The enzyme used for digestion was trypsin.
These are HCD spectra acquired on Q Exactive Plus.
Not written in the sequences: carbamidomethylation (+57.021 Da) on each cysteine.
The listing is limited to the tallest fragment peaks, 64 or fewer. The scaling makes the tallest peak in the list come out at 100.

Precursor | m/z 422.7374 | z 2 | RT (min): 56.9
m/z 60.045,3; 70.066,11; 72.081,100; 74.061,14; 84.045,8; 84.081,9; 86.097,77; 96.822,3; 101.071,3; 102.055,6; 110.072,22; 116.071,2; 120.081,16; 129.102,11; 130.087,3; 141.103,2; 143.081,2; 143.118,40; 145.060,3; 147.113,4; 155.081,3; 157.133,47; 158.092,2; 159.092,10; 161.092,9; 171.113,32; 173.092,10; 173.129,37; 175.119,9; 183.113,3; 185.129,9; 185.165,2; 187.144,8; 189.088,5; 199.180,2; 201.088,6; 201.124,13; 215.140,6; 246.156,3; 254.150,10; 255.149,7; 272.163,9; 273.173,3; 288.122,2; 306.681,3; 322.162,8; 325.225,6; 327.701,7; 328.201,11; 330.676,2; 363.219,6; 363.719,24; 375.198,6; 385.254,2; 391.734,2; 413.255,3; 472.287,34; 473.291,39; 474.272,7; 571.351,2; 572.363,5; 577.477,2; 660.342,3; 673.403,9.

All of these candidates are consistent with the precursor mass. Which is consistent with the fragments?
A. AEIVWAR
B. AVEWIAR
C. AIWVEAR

The answer is C, AIWVEAR. Totals of matched b and y ions: 3 for A, 3 for B and 7 for C.

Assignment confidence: strong
Fragment ions: 175.119 is y1 +R, 246.156 is y2 +A, 375.198 is y3 +E, 474.272 is y4 +V, 660.342 is y5 +W, 330.676 is y5 2+, 185.129 is b2 +AI, 158.092 is y1-NH3, 322.162 is y5-NH3 2+, 157.133 is a2, 72.081 is imm(V), 84.045 is imm(E-H2O), 86.097 is imm(L/I), 102.055 is imm(E), 159.092 is imm(W)